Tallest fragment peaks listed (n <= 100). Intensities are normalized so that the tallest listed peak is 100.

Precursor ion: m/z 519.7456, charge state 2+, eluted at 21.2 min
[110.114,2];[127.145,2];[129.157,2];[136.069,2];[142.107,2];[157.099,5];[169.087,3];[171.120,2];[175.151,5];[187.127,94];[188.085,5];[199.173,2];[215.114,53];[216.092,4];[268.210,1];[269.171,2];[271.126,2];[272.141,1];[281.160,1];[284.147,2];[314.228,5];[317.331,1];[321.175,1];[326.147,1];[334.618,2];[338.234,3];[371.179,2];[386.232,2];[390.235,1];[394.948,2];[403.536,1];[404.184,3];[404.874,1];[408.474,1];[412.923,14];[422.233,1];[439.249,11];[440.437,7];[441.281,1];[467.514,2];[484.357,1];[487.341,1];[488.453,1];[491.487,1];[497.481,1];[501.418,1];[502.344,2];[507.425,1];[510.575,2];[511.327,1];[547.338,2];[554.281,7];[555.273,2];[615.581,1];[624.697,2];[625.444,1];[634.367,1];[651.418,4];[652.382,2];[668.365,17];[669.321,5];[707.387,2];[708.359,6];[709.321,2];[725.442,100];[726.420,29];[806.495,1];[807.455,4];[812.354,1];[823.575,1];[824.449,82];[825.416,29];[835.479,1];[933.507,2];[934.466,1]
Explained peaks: y7-NH3++ = 404.184
Best match: DVVGNDTYR (0.60)
Neutral mass: 1037.477 Da

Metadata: Recorded for this sample: run type: standard. Peptides were fragmented with HCD. Sample: chemically synthesised peptides.